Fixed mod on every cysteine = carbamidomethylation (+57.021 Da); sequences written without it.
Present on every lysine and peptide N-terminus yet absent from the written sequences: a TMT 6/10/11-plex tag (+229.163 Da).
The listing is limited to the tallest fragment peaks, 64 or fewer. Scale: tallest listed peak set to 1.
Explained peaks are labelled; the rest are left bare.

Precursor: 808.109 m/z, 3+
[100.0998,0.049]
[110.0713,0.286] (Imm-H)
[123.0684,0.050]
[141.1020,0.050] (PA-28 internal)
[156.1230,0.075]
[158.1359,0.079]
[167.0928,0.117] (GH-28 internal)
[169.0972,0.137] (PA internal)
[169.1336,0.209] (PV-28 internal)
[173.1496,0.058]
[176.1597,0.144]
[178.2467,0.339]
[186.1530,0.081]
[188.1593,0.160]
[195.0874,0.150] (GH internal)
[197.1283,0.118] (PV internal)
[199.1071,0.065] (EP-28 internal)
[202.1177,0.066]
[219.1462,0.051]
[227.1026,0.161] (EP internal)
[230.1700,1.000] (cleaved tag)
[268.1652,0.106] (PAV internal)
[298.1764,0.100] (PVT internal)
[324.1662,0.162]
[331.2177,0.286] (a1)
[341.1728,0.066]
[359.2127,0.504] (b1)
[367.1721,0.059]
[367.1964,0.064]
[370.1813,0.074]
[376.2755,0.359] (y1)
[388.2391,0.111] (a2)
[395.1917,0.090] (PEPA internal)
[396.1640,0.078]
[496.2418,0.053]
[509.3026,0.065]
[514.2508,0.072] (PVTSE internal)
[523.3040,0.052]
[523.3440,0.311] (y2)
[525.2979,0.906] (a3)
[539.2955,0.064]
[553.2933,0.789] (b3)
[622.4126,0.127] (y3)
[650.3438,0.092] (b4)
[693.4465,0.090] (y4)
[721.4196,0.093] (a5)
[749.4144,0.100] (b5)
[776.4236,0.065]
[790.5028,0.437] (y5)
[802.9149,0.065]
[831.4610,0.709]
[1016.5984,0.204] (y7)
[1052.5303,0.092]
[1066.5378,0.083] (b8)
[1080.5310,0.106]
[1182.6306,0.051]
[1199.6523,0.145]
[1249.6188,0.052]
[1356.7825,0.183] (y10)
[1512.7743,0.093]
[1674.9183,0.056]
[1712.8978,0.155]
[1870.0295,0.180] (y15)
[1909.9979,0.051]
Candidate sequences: {"EGHPVTSEPSRPEPAVFK": "99%"}
Molecular formula: C103[13C]8H174N26[15N]2O32; Matched intensity: 68%; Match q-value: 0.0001; Order taken from the database: G2-H3, T6-E8, P9-R11, P12-E13

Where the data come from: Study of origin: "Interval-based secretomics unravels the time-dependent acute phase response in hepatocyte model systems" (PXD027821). Material from Homo sapiens was analysed. Experimental condition: material: secretome (cell culture supernatant). Digestion protease: trypsin. Source instrument: Q Exactive.